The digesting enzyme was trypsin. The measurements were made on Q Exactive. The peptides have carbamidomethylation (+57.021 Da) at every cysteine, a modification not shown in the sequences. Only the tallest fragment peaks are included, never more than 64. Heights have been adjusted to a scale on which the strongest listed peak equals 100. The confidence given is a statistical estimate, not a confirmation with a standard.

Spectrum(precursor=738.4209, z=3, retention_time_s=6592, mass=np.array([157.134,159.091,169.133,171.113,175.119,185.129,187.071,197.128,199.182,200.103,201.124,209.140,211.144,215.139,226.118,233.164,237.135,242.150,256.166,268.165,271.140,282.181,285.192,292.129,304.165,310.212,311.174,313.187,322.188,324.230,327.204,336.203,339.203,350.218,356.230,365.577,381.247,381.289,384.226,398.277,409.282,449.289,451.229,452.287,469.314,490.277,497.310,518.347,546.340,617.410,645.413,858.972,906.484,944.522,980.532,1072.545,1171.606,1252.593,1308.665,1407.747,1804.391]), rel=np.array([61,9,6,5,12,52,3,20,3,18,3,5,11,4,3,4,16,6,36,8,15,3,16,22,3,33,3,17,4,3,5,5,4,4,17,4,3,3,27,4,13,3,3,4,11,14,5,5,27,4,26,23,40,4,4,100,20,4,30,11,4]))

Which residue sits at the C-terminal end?
Arginine (R)

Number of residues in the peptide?
21 residues in total.

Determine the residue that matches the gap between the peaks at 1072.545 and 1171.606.
Peak-to-peak difference 99.061; matches valine (V), residue mass 99.068.

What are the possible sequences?
ALAAGIPVLVHVPDEQLPAFR
Posterior probability: 99%

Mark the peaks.
157.134 (a2+), 169.133 (int. PV-CO), 171.113 (int. GI), 175.119 (y1+), 185.129 (b2+), 197.128 (int. PV), 200.103 (int. AAG), 209.140 (int. VH-CO), 211.144 (int. IP), 237.135 (int. VH), 242.150 (int. QL), 256.166 (b3+), 268.165 (int. GIP), 282.181 (int. LPA), 310.212 (int. IPV), 313.187 (int. LAAG), 322.188 (y2+), 327.204 (b4+), 336.203 (int. VHV), 339.203 (int. QLP), 350.218 (int. LVH), 356.230 (a5+), 384.226 (b5+), 409.282 (int. PVLV), 449.289 (int. VLVH), 469.314 (a6+), 490.277 (y4+), 497.310 (b6+), 546.340 (int. PVLVH), 645.413 (int. PVLVHV), 858.972 (y15++), 1072.545 (y9+), 1171.606 (y10+), 1308.665 (y11+), 1407.747 (y12+)

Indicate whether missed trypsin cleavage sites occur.
No.

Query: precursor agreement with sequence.
m/z (calc) = 738.4196; error = +1.8 ppm.

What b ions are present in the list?
b2, b3, b4, b5 and b6.

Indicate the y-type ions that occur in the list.
y1, y2, y4, y9, y10, y11, y12 and y15.